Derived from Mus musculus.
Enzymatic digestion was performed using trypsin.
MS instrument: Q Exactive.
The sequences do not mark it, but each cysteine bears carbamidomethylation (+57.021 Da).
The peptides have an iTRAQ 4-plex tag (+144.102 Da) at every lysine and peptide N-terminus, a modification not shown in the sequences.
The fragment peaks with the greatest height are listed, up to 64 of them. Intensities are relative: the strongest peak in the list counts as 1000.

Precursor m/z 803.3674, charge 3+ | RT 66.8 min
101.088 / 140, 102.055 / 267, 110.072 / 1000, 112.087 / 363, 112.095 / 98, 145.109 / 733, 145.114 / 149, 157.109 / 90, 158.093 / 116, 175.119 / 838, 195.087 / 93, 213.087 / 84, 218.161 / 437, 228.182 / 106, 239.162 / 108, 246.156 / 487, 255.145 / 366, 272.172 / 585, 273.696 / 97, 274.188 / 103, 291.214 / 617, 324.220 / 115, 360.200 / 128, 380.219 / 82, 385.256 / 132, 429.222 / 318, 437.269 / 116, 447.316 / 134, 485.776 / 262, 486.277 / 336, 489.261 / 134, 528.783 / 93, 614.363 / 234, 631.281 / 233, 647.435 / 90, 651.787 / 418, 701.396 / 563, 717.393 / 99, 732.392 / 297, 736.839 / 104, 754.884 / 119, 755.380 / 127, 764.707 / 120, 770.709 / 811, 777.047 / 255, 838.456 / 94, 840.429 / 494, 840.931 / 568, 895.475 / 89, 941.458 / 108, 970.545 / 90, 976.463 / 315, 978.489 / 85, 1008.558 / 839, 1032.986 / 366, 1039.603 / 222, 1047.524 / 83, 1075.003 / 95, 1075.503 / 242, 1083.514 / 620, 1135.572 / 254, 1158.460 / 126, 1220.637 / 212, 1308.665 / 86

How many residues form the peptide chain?
Residue count: 20.

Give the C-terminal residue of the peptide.
Residue: arginine (R).

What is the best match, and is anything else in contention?
- TNS(+79.97)SDSERSPDLGHSTQIPR, probability 0.95
- TNSS(+79.97)DSERSPDLGHSTQIPR, probability 0.05
Too few site-determining ions to place the modification firmly.

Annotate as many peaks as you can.
110.072,immonium H
1008.558,y9
175.119,y1
770.709,precursor-H3PO4³⁺
145.109,tag ion
272.172,y2
840.931,y15²⁺ M+1
701.396,y6
840.429,y15²⁺
246.156,b1
218.161,a1
651.787,b11-H3PO4²⁺
255.145,y2-NH3
1032.986,y19-H3PO4²⁺
112.087,immonium R-NH3
429.222,b3-H3PO4
732.392,y13²⁺
102.055,immonium E
614.363,y5
631.281,b5-H3PO4
1220.637,y11
385.256,y3
360.200,b2
158.093,y1-NH3
941.458,y17²⁺
736.839,b13-H3PO4²⁺
838.456,y7
195.087,internal GH
157.109,y1-H2O
895.475,y8
213.087,internal PD

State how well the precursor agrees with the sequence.
m/z (calc) = 803.3702; error = -3.5 ppm.

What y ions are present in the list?
y1, y2, y3, y5, y6, y7, y8, y9, y11, y13, y15 and y17.

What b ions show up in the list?
b1 and b2.

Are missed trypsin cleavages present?
1, namely after R8.